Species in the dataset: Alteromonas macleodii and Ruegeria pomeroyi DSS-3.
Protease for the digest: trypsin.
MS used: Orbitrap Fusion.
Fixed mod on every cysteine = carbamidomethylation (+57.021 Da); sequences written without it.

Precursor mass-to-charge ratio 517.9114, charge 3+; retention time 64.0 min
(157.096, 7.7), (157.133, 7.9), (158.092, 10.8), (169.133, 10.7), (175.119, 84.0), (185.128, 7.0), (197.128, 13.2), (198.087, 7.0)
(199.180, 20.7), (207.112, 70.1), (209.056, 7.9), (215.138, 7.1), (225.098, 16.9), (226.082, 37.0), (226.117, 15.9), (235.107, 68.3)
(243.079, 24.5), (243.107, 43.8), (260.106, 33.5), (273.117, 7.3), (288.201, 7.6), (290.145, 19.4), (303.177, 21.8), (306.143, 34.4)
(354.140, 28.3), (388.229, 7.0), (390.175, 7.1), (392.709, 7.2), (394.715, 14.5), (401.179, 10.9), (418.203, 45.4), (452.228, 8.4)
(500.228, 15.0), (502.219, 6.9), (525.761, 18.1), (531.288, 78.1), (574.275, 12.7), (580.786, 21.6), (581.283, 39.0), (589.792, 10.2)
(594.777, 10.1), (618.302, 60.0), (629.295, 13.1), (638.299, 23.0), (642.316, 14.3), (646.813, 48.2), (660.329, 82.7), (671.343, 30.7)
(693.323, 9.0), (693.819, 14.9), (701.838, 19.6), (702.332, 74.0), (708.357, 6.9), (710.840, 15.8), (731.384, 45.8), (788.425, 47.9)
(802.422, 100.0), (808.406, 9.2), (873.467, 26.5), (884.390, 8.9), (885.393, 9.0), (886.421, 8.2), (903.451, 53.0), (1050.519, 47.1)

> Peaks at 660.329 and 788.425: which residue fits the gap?
The separation is 128.096, consistent with lysine (K) at residue mass 128.095.

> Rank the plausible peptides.
MQNQFDKELQDR
Conf.: 99%

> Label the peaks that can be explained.
158.09 y(1)-NH3, 175.12 y(1), 243.08 b(2)-NH3, 243.11 internal-QN, 260.11 b(2), 273.12 y(2)-NH3, 290.15 y(2), 390.18 internal-NQF, 394.72 y(6)++, 401.18 y(3)-NH3, 418.20 y(3), 452.23 y(7)++, 502.22 b(8)-H2O++, 525.76 y(8)++, 531.29 y(4), 580.79 y(9)-H2O++, 581.28 y(9)-NH3++, 589.79 y(9)++, 638.30 y(10)-NH3++, 642.32 y(5)-H2O, 646.81 y(10)++, 660.33 y(5), 701.84 y(11)-H2O++, 702.33 y(11)-NH3++, 710.84 y(11)++, 788.43 y(6), 886.42 y(7)-NH3, 903.45 y(7), 1050.52 y(8)

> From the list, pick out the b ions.
b2.